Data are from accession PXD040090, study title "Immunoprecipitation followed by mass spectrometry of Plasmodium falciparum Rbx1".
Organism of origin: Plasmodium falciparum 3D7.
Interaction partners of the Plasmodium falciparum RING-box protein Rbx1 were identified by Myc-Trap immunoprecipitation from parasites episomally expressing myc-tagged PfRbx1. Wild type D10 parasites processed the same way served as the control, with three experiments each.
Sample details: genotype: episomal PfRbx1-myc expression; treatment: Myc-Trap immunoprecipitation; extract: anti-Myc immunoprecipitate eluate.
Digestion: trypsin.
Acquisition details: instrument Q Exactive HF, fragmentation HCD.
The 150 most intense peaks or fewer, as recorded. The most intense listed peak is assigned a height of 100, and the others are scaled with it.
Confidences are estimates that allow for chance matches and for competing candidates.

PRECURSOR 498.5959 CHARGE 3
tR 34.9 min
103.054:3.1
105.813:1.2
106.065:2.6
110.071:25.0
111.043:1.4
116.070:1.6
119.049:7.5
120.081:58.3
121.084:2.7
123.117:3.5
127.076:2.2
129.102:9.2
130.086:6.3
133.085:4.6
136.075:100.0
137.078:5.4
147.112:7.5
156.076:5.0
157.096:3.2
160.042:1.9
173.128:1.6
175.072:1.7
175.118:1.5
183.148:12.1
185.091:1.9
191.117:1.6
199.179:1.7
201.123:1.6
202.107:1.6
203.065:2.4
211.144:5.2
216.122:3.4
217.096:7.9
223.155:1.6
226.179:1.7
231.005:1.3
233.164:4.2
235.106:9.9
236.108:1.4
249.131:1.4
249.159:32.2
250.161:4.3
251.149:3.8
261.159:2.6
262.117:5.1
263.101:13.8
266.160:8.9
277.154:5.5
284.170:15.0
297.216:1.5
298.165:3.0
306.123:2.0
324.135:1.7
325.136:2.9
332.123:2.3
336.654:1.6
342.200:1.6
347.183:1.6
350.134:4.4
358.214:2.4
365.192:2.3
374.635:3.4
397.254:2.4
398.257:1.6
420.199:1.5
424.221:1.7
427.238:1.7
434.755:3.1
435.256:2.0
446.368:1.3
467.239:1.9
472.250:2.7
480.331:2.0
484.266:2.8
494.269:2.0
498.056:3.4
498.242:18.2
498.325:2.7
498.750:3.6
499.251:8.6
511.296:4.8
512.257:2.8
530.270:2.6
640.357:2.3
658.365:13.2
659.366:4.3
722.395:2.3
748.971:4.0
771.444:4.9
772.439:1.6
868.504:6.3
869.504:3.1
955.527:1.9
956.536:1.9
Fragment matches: {"110.07": "immonium H", "120.08": "immonium F", "121.08": "immonium F isotope", "129.10": "y1-H2O", "130.09": "y1-NH3", "136.08": "immonium Y", "137.08": "immonium Y isotope", "147.11": "y1", "157.10": "SP-CO internal", "175.07": "DS-CO internal", "183.15": "PI-CO internal", "185.09": "SP internal", "203.07": "DS internal", "211.14": "PI internal", "223.16": "LH-CO internal", "233.16": "IF-CO internal", "235.11": "FD-CO internal", "236.11": "FD-CO internal isotope", "249.16": "a2", "250.16": "a2 isotope", "251.15": "LH internal", "261.16": "IF internal", "262.12": "FN internal", "263.10": "FD internal", "266.16": "y2-H2O", "277.15": "b2", "284.17": "y2", "332.12": "FDS-H2O internal", "350.13": "FDS internal", "358.21": "PIF internal", "365.19": "NLH internal", "397.25": "y3", "424.22": "b3", "434.76": "y7(2+)", "435.26": "y7(2+) isotope", "472.25": "PIFN internal", "494.27": "y4-NH3", "511.30": "y4", "512.26": "FNLH internal", "658.37": "y5", "659.37": "y5 isotope", "722.40": "PIFNLH internal", "771.44": "y6", "868.50": "y7", "869.50": "y7 isotope", "955.53": "y8", "956.54": "y8 isotope"}
Interpretation: YIFDSPIFNLHK
Estimated confidence: 0.99
Modifications: none; Elemental formula: C73H104N16O18; Cleavages seen: 10 of 11; Protein: Alpha/beta hydrolase (PF3D7_1306200, Q8IEQ3); Position in protein: 313-324; Protein's organism: Plasmodium falciparum; Measured neutral mass: 1492.766 Da